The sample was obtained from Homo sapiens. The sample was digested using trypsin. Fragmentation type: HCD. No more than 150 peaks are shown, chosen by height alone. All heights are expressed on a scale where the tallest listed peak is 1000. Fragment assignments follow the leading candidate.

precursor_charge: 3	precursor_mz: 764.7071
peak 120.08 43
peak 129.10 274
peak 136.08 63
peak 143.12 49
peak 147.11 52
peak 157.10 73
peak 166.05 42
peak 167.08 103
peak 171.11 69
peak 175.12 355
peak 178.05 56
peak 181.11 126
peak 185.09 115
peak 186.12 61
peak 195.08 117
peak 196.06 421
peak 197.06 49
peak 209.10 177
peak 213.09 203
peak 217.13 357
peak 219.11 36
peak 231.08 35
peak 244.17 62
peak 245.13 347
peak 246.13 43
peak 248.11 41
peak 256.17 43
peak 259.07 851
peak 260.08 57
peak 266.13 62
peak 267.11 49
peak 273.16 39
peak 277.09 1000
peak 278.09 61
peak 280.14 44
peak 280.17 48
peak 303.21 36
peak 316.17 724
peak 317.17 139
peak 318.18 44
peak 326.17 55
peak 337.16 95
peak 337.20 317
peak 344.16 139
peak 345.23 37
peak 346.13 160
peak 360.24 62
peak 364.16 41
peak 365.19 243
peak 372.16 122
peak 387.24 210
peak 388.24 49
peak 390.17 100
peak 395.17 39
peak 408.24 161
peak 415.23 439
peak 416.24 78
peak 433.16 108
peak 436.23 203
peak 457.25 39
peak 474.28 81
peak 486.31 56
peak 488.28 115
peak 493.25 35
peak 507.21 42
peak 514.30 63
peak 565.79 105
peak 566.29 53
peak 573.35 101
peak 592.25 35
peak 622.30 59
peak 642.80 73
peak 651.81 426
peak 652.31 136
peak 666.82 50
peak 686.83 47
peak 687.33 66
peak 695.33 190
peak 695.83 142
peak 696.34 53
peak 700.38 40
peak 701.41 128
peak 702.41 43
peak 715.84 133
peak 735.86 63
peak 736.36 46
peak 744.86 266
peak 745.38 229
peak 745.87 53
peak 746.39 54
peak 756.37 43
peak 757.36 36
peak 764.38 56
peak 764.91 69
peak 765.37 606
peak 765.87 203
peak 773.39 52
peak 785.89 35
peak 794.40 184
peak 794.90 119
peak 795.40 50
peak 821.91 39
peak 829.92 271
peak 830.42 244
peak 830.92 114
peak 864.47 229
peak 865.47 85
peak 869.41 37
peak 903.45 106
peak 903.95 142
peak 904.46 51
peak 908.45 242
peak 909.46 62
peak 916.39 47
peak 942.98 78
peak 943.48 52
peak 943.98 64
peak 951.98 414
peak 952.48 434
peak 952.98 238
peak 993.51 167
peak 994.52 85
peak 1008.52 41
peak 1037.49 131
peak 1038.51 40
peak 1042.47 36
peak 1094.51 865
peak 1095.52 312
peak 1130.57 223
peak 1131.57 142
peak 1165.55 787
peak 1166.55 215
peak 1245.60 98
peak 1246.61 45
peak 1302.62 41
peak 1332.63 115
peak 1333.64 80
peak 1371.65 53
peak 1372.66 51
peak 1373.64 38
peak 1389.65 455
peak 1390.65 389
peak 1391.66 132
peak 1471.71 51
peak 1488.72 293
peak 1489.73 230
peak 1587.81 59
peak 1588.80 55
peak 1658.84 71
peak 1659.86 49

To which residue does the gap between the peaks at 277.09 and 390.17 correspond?
The observed gap, 113.08, agrees with the residue mass of leucine or isoleucine (L/I), 113.08.

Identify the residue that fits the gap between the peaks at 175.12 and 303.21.
The residue mass of lysine (K) is 128.09, which matches the gap of 128.09.

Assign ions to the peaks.
| m/z | ion |
|---|---|
| 175.12 | y1 +R |
| 303.21 | y2 +K |
| 360.24 | y3 +G |
| 474.28 | y4 +N |
| 573.35 | y5 +V |
| 701.41 | y6 +Q |
| 864.47 | y7 +Y |
| 993.51 | y8 +E |
| 1130.57 | y9 +H |
| 565.79 | y9 2+ |
| 1245.60 | y10 +D |
| 1332.63 | y11 +S |
| 666.82 | y11 2+ |
| 1389.65 | y12 +G |
| 695.33 | y12 2+ |
| 1488.72 | y13 +V |
| 744.86 | y13 2+ |
| 794.40 | y14 2+ +V |
| 829.92 | y15 2+ +A |
| 951.98 | y17 2+ +PF |
| 1008.52 | y18 2+ +I |
| 277.09 | b2 +EM(+15.99) |
| 390.17 | b3 +I |
| 457.25 | y4-NH3 |
| 1371.65 | y12-H2O |
| 1471.71 | y13-NH3 |
| 735.86 | y13-H2O 2+ |
| 785.89 | y14-NH3 2+ |
| 942.98 | y17-H2O 2+ |
| 213.09 | b2-CH4SO |
| 259.07 | b2-H2O |
| 326.17 | b3-CH4SO |
| 372.16 | b3-H2O |
| 129.10 | VG-CO internal |
| 143.12 | AV-CO internal |
| 157.10 | VG internal |
| 171.11 | AV internal |
| 186.12 | GK internal |
| 217.13 | PF-CO internal |
| 219.11 | FA internal |
| 245.13 | PF internal |
| 256.17 | VVG internal |
| 267.11 | HE internal |
| 316.17 | PFA internal |
| 318.18 | FAV internal |
| 415.23 | PFAV internal |
| 514.30 | PFAVV internal |
| 120.08 | F immonium |
| 136.08 | Y immonium |
| 246.13 | PF internal iso1 |
| 260.08 | b2-H2O iso1 |
| 278.09 | b2 iso1 |
| 317.17 | PFA internal iso1 |
| 416.24 | PFAV internal iso1 |
| 566.29 | y9 2+ iso1 |
| 695.83 | y12 2+ iso1 |
| 696.34 | y12 2+ iso2 |
| 702.41 | y6 iso1 |
| 736.36 | y13-H2O 2+ iso1 |
| 794.90 | y14 2+ iso1 |
| 795.40 | y14 2+ iso2 |
| 830.42 | y15 2+ iso1 |
| 830.92 | y15 2+ iso2 |
| 865.47 | y7 iso1 |
| 943.48 | y17-H2O 2+ iso1 |
| 943.98 | y17-H2O 2+ iso2 |
| 952.48 | y17 2+ iso1 |
| 952.98 | y17 2+ iso2 |
| 994.52 | y8 iso1 |
| 1131.57 | y9 iso1 |
| 1246.61 | y10 iso1 |
| 1333.64 | y11 iso1 |
| 1372.66 | y12-H2O iso1 |
| 1390.65 | y12 iso1 |
| 1391.66 | y12 iso2 |
| 1489.73 | y13 iso1 |

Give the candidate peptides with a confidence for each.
{"EM(+15.99)IPFAVVGSDHEYQVNGKR": 0.99}

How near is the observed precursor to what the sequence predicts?
m/z (calc) = 764.7074; error = -0.4 ppm.

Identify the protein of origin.
Septin-9 (SEPTIN9, Q9UHD8), residues 493 to 512.